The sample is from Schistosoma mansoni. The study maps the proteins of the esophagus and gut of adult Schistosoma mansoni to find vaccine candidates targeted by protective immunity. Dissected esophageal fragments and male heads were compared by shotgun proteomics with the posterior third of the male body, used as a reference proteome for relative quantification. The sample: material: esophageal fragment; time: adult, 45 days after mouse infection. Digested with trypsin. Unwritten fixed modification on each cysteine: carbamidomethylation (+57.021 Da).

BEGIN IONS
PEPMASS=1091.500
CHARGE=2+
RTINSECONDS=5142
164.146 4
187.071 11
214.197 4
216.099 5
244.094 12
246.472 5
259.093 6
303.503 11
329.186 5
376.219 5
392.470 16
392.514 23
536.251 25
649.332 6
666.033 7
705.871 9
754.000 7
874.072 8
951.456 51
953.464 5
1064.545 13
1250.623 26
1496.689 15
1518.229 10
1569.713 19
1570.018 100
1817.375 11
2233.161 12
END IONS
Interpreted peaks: 376.219 (y3) | 536.251 (y4) | 649.332 (y5) | 951.456 (y8) | 1064.545 (y9) | 1250.623 (y10) | 1496.689 (y12) | 187.071 (b2) | 244.094 (b3) | 216.099 (a3)
Match: GEGLEEAMDWLSNTLCTQK 0.90
Mods: only the fixed ones
Chemical formula: C91H144N24O34S2
Monoisotopic mass: 2180.9718 Da
Bonds covered: 9 of 18
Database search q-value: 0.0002
From protein: ADP-ribosylation factor-like protein 1 (G4LXT7)
Precursor neutral mass: 2180.985 Da